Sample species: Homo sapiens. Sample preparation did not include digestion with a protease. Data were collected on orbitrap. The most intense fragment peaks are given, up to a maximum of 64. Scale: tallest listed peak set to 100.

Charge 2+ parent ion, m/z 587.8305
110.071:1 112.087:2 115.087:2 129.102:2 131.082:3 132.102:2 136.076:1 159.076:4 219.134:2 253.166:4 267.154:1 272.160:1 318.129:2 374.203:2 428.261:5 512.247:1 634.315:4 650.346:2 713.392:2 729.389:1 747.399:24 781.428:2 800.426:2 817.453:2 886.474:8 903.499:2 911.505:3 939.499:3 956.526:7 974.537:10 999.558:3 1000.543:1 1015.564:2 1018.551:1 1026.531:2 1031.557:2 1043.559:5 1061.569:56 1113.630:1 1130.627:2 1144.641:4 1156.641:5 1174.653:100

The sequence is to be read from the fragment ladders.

Precursor m/z 587.8305, charge 2+, neutral mass 1173.646 Da.

The y-ion series, read from the C-terminus, with a start of 19.018 (water plus a proton):
y1 132.102: +113.084 = L/I
y2 219.134: +87.032 = S
y(n) 650.346: +431.212 = an unread stretch
y(n) 747.399: +97.053 = P
y(n) 903.499: +156.100 = R
What is left from the last y ion to MH+: 271.15 = an unread stretch

b series from the N-terminal end, starting value H+ (1.007):
b2 159.076: +158.069 = a gap (could be A + S, or G + T, in either order)
b3 272.160: +113.084 = L/I
b4 428.261: +156.101 = R
b(n) 713.392: +285.131 = a gap (could be E + R, or V + W, in either order)
b(n) 800.426: +87.034 = S
b(n) 956.526: +156.100 = R
b(n) 1043.559: +87.033 = S
Between the last b ion and the whole peptide (MH+ - H2O): 113.08 = L/I

From b 713.392, y 650.346 and the neutral mass: 188.08 = a gap (could be G + M, or S + T, in either order)

The steps fix <gap 158.069>LRP<gap 188.08>SRSL, where a mass stands for residues that they leave open. L stands for leucine or isoleucine, which have the same mass.

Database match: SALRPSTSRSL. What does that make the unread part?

158.069 = SA (calculated 158.069)
188.08 = ST (calculated 188.080)
Peptide mass: 1173.647 Da (calculated).

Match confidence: firm
Explained peaks: imm(R-NH3) at 112.087, a(2) at 131.082, y(1) at 132.102, b(2) at 159.076, y(2) at 219.134, b(3) at 272.160, y(7)++ at 374.203, b(4) at 428.261, y(6) at 650.346, b(7) at 713.392, y(7)-H2O at 729.389, y(7) at 747.399, b(8) at 800.426, y(8)-NH3 at 886.474, y(8) at 903.499, b(9)-NH3 at 939.499, b(9) at 956.526, y(9)-NH3 at 999.558, a(10) at 1015.564, b(10)-NH3 at 1026.531, b(10) at 1043.559, p at 1174.653